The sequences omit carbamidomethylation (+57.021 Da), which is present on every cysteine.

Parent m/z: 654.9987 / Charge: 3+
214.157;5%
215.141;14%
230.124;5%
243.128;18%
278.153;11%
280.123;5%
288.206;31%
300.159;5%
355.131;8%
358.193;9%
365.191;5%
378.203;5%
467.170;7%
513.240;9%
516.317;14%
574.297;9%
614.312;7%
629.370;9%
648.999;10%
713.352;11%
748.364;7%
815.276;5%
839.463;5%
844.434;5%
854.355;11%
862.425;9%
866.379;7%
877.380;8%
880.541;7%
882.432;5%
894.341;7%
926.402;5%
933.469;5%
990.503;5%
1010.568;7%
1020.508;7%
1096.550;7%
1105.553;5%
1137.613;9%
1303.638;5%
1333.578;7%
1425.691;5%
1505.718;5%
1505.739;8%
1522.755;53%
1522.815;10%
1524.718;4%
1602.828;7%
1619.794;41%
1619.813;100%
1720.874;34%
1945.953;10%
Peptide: IETPPCQQENHLVELR [good]
Elemental formula: C83H135N25O28S
Error: +5.8 ppm
Share of listed intensity explained: 37%
Cleavages seen: 7 of 15
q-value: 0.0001
Source protein: Vitellogenin-A1 (LOC108714181, A0A1L8GLM1)
Protein positions: 897-912
Protein's organism: Xenopus laevis
Fragment matches: 215.141 a2, 288.206 y2, 516.317 y4, 648.999 p-H2O+++, 713.352 y11++, 1137.613 y9, 1425.691 y11, 1505.718 y12-NH3, 1522.755 y12, 1619.794 y13, 1720.874 y14

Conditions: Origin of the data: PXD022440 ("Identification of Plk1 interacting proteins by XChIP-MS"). Sample: Xenopus laevis. The sample: material: chromatin immunoprecipitate from sperm nuclei replicated in egg extract; extract: formaldehyde cross-linked chromatin immunoprecipitation, in-gel tryptic digest. The protease used was trypsin. Mass spectrometer used: TripleTOF 4600.